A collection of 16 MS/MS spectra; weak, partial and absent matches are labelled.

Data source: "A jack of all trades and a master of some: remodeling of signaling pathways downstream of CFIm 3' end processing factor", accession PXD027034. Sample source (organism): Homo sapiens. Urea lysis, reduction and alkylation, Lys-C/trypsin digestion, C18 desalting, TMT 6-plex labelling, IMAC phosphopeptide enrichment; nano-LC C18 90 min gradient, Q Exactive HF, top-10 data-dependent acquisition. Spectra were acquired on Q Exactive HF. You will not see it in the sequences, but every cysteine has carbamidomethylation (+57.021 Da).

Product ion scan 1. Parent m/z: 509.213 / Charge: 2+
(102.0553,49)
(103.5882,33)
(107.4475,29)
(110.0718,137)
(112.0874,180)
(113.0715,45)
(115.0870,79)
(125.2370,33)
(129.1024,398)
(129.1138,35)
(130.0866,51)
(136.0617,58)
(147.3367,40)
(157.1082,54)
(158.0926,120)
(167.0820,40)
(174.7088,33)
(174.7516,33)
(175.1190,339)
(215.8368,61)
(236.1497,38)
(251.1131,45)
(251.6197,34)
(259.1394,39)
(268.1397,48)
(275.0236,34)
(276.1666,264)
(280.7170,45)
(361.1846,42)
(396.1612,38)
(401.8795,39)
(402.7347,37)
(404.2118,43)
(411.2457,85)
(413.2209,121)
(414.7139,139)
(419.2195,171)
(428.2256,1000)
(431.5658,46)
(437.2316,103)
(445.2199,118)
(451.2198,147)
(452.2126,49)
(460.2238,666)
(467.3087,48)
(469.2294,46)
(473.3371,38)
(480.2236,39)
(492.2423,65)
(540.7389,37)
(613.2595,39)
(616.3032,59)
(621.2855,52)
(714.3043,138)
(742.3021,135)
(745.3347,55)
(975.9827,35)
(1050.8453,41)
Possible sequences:
* M(+15.99)RVSS(+79.97)GER (confidence 0.70)
* M(+15.99)RVS(+79.97)SGER (confidence 0.30)
Peaks accounted for, assuming the first: 175.1190 -> y1, 361.1846 -> y3, 714.3043 -> y6, 157.1082 -> y1-H2O, 158.0926 -> y1-NH3, 616.3032 -> b6-H3PO4, 745.3347 -> b7-H3PO4, 460.2238 -> prec-H3PO4^2, 102.0553 -> immonium E, 112.0874 -> immonium R-NH3, 129.1138 -> immonium R

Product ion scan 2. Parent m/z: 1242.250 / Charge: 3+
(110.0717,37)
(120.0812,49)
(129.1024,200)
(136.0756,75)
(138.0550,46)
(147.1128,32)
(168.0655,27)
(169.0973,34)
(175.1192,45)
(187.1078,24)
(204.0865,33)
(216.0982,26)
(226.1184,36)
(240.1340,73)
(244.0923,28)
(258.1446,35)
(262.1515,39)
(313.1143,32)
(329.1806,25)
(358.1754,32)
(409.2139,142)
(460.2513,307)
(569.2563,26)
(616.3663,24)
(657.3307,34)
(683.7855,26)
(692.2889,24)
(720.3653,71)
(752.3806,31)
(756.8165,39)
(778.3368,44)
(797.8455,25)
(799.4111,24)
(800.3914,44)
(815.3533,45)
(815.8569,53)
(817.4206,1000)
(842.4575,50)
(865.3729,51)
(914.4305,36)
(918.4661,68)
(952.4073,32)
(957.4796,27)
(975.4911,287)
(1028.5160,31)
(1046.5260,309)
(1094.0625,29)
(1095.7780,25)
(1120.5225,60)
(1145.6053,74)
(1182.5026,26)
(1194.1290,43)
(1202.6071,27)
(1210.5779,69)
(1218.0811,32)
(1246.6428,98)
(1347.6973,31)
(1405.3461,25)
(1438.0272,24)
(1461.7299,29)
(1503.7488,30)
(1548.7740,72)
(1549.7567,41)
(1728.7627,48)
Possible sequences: unidentified

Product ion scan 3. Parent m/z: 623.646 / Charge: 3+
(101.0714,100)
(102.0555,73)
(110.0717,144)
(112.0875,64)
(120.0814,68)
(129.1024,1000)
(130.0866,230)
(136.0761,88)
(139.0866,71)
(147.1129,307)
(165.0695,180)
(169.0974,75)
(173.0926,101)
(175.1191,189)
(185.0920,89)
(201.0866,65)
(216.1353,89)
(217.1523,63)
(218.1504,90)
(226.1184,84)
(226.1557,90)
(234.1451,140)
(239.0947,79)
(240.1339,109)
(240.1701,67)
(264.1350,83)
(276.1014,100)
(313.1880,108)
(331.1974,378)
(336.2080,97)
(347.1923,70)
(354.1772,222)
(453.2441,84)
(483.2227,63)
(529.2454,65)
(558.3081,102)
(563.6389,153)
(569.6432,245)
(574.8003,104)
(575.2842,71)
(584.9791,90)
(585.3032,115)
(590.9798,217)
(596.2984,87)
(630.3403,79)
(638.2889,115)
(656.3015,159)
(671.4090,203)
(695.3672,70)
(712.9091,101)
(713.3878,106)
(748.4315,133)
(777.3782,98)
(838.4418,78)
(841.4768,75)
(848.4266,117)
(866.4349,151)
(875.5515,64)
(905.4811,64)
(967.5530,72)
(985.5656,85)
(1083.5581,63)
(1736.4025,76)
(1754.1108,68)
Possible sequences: not identified

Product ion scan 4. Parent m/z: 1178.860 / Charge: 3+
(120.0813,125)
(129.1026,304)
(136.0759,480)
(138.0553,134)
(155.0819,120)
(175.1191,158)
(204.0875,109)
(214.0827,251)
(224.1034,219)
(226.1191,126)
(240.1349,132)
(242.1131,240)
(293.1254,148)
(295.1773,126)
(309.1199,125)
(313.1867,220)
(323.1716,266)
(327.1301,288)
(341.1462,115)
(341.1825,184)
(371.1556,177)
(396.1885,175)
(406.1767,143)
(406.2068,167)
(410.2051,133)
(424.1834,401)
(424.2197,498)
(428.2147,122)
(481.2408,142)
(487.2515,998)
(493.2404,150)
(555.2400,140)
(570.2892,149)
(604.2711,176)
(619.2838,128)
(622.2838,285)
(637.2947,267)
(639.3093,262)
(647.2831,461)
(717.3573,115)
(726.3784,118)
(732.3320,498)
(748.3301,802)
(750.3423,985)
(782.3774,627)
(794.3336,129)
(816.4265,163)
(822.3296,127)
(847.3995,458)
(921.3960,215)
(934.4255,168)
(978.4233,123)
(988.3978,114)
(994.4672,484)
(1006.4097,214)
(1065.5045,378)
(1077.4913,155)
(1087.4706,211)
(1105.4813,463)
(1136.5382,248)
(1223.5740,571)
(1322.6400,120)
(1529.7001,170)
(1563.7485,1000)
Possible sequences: unassigned

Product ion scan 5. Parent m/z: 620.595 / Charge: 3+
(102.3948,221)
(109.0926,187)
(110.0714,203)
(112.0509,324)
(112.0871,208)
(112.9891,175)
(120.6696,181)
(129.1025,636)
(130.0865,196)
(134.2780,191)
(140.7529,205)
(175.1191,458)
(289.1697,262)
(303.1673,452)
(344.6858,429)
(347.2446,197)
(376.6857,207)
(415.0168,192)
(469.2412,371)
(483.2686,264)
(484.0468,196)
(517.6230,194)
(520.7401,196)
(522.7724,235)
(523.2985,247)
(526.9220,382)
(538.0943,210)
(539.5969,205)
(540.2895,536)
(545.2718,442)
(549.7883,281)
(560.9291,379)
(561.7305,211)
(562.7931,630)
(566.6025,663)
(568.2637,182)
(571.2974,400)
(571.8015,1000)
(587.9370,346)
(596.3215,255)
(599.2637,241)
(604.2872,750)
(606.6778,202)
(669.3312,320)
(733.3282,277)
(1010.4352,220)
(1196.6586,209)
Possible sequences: unidentified

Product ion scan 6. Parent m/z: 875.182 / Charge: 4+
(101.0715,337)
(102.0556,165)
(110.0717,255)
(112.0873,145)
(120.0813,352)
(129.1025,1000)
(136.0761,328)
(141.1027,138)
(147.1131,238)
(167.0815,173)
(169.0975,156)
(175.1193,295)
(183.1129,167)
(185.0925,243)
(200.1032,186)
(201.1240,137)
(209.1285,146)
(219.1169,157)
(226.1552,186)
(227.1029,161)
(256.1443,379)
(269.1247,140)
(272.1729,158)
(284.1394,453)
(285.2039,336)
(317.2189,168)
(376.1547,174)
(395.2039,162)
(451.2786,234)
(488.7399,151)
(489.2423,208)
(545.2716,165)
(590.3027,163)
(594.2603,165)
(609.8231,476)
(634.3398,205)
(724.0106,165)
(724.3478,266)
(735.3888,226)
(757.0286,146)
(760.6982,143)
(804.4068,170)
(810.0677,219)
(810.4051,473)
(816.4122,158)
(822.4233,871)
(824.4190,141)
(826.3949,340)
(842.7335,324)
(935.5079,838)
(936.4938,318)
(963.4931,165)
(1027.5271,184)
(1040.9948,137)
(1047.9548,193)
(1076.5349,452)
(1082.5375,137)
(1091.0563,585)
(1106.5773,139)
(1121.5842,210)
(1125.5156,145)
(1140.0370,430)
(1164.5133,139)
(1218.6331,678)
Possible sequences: no confident match

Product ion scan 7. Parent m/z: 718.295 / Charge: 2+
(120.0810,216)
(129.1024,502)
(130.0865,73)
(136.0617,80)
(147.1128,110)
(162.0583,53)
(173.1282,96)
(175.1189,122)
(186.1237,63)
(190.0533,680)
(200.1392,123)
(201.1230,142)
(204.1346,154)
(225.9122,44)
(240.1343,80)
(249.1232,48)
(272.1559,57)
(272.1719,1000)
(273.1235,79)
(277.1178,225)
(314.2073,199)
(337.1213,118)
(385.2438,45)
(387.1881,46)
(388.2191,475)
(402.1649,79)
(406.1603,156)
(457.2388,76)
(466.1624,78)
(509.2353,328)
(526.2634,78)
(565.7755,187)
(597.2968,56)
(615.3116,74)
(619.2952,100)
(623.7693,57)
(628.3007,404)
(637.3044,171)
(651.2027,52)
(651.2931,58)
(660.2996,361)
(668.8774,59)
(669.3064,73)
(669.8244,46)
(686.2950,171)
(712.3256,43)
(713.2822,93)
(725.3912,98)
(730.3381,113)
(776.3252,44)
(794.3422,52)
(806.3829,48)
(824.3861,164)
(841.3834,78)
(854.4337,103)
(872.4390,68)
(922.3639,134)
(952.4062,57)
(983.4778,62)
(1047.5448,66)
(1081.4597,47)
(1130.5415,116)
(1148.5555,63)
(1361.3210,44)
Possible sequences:
* (+42.01)-M(+15.99)FEEKASS(+79.97)PSGK (confidence 0.90)
* (+42.01)-M(+15.99)FEEKAS(+79.97)SPSGK (confidence 0.05)
Molecular formula: C57H91N14O25PS
Order not fixed by the main ion series: S7-S8, P9-S10
Peaks accounted for, assuming the first: 147.1128 -> y1, 204.1346 -> y2, 388.2191 -> y4, 713.2822 -> y7, 841.3834 -> y8, 623.7693 -> y11^2, 190.0533 -> b1, 337.1213 -> b2, 466.1624 -> b3, 794.3422 -> b6, 129.1024 -> y1-H2O, 130.0865 -> y1-NH3, 186.1237 -> y2-H2O, 457.2388 -> y5-H3PO4, 615.3116 -> y7-H3PO4, 872.4390 -> y9-H3PO4, 952.4062 -> y9-H2O, 1081.4597 -> y10-H2O, 1148.5555 -> y11-H3PO4, 273.1235 -> b2-CH4SO, 402.1649 -> b3-CH4SO, 730.3381 -> b6-CH4SO, 776.3252 -> b6-H2O, 162.0583 -> a1, 669.3064 -> prec-H3PO4^2, 686.2950 -> prec-CH4SO^2, 387.1881 -> internal-EEK, 406.1603 -> internal-FEE, 120.0810 -> immonium F

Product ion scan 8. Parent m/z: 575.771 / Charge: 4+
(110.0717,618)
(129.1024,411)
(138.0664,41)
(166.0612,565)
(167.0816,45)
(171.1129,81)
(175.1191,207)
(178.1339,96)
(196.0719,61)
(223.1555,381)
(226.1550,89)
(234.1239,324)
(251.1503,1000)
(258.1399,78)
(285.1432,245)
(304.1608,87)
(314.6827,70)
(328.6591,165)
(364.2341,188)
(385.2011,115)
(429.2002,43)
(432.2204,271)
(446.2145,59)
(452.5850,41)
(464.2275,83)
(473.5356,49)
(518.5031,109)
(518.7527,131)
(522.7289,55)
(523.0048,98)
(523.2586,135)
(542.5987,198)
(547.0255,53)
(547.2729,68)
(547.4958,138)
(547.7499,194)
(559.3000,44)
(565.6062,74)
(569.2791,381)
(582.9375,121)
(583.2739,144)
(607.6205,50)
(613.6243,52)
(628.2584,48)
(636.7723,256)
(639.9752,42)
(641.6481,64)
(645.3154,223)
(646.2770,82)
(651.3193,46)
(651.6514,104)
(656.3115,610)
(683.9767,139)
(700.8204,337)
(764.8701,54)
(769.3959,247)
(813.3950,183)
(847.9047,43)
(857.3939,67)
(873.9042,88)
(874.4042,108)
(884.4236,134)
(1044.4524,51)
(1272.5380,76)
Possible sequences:
* IHLGSS(+79.97)PKKGGNCDLSHQER (confidence 0.90)
* IHLGS(+79.97)SPKKGGNCDLSHQER (confidence 0.05)
Molecular formula: C91H151N32O34PS
Order not fixed by the main ion series: G4-S6, G10-N12
Peaks accounted for, assuming the first: 175.1191 -> y1, 304.1608 -> y2, 432.2204 -> y3, 569.2791 -> y4, 285.1432 -> y4^2, 656.3115 -> y5, 328.6591 -> y5^2, 769.3959 -> y6, 385.2011 -> y6^2, 884.4236 -> y7, 1044.4524 -> y8, 522.7289 -> y8^2, 1272.5380 -> y11, 636.7723 -> y11^2, 700.8204 -> y12^2, 764.8701 -> y13^2, 813.3950 -> y14^2, 542.5987 -> y14^3, 646.2770 -> y17^3, 683.9767 -> y18^3, 547.4958 -> y19^4, 251.1503 -> b2, 364.2341 -> b3, 628.2584 -> y11-NH3^2, 847.9047 -> y15-H3PO4^2, 857.3939 -> b16-H2O^2, 223.1555 -> a2, 171.1129 -> internal-LG, 226.1550 -> internal-PK, 258.1399 -> internal-LGS, 110.0717 -> immonium H, 547.7499 -> y19^4 iso1

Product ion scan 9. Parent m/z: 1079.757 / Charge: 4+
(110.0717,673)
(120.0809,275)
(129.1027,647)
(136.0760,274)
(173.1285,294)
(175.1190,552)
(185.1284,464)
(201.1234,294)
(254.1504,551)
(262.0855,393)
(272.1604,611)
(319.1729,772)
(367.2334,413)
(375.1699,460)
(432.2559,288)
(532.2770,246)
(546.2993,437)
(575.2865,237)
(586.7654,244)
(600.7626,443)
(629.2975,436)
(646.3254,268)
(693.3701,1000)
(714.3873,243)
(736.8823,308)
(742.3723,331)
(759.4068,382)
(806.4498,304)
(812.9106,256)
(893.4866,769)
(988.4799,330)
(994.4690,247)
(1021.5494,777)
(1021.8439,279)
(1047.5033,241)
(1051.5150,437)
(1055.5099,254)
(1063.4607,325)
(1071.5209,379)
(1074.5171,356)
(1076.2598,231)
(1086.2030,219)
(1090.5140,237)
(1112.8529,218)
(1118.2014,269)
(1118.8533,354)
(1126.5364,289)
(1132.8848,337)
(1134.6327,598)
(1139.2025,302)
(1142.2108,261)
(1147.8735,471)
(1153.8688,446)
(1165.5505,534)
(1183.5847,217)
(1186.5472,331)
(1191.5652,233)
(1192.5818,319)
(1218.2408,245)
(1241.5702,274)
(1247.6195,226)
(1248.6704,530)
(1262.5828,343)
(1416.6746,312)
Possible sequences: unidentified

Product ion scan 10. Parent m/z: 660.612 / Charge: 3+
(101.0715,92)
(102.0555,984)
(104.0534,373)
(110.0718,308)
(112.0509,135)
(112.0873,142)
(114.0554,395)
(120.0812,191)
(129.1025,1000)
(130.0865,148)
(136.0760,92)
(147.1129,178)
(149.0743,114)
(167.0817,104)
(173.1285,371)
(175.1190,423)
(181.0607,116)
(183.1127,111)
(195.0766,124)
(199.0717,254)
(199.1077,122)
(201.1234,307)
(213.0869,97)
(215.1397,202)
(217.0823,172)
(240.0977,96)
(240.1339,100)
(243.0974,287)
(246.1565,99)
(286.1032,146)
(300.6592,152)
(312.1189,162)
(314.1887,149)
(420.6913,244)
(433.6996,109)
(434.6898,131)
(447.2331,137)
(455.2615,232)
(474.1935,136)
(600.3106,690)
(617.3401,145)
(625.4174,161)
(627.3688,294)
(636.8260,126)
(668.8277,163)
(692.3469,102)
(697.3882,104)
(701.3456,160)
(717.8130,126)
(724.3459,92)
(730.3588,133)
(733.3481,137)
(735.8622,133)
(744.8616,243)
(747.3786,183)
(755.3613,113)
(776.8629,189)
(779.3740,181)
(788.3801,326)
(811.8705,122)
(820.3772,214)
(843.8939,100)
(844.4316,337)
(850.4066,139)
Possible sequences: none found

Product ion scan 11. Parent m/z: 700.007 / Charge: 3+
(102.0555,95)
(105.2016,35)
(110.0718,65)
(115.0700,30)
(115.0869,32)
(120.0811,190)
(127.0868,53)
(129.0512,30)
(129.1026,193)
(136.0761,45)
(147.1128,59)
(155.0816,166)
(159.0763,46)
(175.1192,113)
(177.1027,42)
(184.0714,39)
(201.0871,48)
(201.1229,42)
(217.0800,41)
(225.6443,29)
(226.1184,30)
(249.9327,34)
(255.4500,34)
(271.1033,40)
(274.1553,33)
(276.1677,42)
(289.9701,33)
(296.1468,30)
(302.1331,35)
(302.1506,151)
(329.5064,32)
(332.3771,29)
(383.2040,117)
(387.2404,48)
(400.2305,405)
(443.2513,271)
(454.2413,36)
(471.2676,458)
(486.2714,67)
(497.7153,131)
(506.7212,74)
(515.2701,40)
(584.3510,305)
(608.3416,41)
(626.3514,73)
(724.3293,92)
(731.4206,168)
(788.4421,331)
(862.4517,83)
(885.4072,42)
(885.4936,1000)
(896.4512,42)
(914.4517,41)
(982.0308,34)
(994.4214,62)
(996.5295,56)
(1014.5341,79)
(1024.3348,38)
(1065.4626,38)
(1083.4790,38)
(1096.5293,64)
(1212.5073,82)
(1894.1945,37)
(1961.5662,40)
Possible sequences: unknown

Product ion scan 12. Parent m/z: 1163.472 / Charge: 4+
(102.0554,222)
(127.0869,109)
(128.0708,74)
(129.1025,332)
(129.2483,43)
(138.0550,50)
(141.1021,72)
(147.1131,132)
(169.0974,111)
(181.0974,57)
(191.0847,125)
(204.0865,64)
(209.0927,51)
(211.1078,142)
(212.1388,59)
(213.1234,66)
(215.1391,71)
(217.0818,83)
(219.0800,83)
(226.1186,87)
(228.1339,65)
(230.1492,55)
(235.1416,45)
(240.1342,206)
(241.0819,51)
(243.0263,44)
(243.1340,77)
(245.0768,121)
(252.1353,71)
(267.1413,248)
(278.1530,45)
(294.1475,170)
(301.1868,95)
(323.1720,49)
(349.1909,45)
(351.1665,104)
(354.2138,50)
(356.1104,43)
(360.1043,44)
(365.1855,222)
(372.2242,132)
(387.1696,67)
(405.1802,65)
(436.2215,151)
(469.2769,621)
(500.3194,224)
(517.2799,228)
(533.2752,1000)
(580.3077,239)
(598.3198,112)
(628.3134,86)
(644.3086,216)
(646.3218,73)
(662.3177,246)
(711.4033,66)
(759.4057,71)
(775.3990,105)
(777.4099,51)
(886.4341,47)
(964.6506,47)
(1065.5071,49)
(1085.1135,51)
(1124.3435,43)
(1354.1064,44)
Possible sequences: not identified

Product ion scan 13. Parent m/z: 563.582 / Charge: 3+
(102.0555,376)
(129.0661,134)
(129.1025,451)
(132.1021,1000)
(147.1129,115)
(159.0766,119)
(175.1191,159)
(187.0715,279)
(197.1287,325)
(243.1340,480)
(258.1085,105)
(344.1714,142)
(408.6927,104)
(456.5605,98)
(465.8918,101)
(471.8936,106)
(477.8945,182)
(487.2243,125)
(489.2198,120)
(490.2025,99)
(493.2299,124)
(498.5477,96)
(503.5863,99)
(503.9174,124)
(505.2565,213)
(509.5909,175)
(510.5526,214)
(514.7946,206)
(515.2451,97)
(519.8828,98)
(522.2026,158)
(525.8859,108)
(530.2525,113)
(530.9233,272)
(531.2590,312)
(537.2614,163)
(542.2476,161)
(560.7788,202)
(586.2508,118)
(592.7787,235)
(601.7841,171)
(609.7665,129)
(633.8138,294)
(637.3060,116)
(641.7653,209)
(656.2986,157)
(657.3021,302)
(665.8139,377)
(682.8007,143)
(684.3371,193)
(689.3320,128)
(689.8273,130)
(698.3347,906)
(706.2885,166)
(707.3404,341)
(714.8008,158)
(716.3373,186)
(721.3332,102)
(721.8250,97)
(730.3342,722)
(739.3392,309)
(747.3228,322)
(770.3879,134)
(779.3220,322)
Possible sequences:
* M(+15.99)ASRRS(+79.97)EEKEAGEI (confidence 0.55)
* M(+15.99)AS(+79.97)RRSEEKEAGEI (confidence 0.45)
Peaks accounted for, assuming the first: 132.1021 -> y1, 522.2026 -> b8^2, 586.2508 -> b9^2, 714.8008 -> b12^2, 779.3220 -> b13^2, 243.1340 -> y2-H2O, 487.2243 -> y9-H3PO4^2, 344.1714 -> b6-H3PO4^2, 408.6927 -> b7-H3PO4^2, 537.2614 -> b9-H3PO4^2, 601.7841 -> b10-H3PO4^2, 641.7653 -> b10-H2O^2, 637.3060 -> b11-H3PO4^2, 665.8139 -> b12-H3PO4^2, 706.2885 -> b12-NH3^2, 730.3342 -> b13-H3PO4^2, 530.9233 -> prec-H3PO4^3, 542.2476 -> prec-CH4SO^3, 258.1085 -> internal-EAG, 102.0555 -> immonium E, 531.2590 -> prec-H3PO4^3 iso1

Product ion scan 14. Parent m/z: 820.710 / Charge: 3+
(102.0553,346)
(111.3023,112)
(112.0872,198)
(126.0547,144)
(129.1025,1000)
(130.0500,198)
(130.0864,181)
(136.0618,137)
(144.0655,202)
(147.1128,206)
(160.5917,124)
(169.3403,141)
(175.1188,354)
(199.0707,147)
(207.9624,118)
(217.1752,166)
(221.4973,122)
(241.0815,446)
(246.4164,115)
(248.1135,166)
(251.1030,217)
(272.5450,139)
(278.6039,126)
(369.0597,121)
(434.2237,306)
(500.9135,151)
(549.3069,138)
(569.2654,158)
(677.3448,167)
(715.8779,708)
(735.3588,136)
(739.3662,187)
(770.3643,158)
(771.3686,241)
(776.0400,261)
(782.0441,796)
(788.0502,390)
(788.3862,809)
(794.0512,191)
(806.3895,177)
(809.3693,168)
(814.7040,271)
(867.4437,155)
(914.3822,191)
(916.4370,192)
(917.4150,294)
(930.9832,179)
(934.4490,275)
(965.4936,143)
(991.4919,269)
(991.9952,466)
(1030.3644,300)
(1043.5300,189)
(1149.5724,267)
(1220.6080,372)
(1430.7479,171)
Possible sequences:
* (+42.01)-SESSS(+79.97)KSSQPLASKQEKDGTEK (confidence 0.45)
* (+42.01)-SESS(+79.97)SKSSQPLASKQEKDGTEK (confidence 0.15)
* (+42.01)-SESSSKS(+79.97)SQPLASKQEKDGTEK (confidence 0.10)
* (+42.01)-S(+79.97)ESSSKSSQPLASKQEKDGTEK (confidence 0.10)
Peaks accounted for, assuming the first: 147.1128 -> y1, 434.2237 -> y4, 677.3448 -> y6, 806.3895 -> y7, 934.4490 -> y8, 1149.5724 -> y10, 1220.6080 -> y11, 1430.7479 -> y13, 715.8779 -> y13^2, 930.9832 -> y17^2, 130.0500 -> b1, 1030.3644 -> b9, 129.1025 -> y1-H2O, 130.0864 -> y1-NH3, 916.4370 -> y8-H2O, 917.4150 -> y8-NH3, 965.4936 -> y18-H3PO4^2, 241.0815 -> b2-H2O, 102.0553 -> a1, 788.0502 -> prec-H3PO4^3, 814.7040 -> prec-H2O^3, 788.3862 -> prec-H3PO4^3 iso1

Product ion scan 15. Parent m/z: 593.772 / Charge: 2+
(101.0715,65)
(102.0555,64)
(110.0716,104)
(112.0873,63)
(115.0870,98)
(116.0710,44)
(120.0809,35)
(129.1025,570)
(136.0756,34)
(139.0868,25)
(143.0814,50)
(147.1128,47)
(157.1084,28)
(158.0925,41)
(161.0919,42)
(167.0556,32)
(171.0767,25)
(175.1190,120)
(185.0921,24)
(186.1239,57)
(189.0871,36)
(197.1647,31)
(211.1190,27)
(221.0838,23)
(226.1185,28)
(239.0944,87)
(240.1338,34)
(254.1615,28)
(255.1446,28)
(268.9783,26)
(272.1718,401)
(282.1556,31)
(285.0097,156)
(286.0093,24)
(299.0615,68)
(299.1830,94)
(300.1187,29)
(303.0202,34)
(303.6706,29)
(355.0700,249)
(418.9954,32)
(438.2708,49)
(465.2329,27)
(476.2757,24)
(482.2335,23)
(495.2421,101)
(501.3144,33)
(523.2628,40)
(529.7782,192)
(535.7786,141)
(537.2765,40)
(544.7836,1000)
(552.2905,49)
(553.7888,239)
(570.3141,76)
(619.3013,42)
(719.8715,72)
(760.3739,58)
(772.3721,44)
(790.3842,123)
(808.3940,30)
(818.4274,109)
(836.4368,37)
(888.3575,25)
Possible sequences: unidentified

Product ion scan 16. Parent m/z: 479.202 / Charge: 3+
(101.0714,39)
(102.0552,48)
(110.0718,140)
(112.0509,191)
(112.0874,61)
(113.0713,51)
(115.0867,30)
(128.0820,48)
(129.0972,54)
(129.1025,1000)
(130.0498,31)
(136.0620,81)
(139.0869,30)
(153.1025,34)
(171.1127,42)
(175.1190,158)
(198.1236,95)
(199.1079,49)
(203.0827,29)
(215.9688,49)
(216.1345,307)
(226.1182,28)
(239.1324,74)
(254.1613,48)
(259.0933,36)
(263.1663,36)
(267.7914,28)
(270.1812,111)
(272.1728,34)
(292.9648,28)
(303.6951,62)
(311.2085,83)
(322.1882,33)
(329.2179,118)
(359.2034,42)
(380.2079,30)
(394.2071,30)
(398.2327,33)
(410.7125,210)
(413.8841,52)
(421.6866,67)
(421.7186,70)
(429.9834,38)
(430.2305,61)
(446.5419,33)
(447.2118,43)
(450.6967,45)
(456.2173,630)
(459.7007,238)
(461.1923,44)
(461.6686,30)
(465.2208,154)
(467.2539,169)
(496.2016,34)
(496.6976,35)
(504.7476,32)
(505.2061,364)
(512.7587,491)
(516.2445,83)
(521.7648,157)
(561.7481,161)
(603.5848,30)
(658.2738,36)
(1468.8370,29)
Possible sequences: no confident match